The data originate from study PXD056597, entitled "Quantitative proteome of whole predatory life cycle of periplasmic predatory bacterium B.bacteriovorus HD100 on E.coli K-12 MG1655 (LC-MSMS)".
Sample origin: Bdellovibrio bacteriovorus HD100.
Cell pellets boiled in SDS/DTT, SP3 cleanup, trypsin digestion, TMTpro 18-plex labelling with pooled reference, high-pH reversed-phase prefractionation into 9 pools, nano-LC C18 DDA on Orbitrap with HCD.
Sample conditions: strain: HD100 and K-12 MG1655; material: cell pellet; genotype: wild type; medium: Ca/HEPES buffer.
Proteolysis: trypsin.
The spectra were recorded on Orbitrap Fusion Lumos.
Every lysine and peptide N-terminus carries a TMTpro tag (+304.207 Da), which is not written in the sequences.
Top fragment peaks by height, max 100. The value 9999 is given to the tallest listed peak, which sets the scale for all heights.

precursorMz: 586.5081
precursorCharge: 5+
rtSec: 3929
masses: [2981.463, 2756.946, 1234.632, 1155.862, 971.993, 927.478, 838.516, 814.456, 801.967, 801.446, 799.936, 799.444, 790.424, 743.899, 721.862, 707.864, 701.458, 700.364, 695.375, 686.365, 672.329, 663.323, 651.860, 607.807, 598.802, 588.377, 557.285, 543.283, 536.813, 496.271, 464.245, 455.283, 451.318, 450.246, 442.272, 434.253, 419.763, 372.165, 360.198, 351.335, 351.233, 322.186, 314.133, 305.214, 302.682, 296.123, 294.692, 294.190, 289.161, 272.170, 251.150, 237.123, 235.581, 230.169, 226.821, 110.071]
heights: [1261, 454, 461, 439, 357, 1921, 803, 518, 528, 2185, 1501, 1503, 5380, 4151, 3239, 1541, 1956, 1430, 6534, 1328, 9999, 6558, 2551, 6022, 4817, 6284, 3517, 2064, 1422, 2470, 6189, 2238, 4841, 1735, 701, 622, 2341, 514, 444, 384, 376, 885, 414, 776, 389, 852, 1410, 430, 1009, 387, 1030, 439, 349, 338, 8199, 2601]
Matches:
#1 EEINHWTEVPSETYAHLHK	secure
Mods: only the fixed ones; Molecular formula: C120[13C]14H200N30[15N]4O39; Precursor error: -0.7 ppm; Intensity explained: 76%; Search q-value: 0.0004; Species: Bdellovibrio bacteriovorus; Stretches of unproven order: E2-N4, E12-T13
Peak assignments:
- 110.07: imm H
- 251.15: internal HL
- 294.69: y2++
- 296.12: internal PSE-H2O
- 305.21: tag ion
- 314.13: internal PSE
- 322.19: internal AHL
- 351.23: y3++
- 372.17: internal YAH
- 419.76: y4++
- 434.25: b1
- 451.32: y1
- 455.28: y5++
- 464.25: b5++
- 496.27: y10+++
- 536.81: y6++
- 557.29: b6++
- 588.38: y2
- 598.80: b7-H2O++
- 607.81: b7++
- 651.86: y8++
- 663.32: b8-H2O++
- 672.33: b8++
- 686.37: y9-H2O++
- 695.38: y9++
- 701.46: y3
- 721.86: b9++
- 743.90: y10++
- 790.42: b4
- 838.52: y4
- 927.48: b5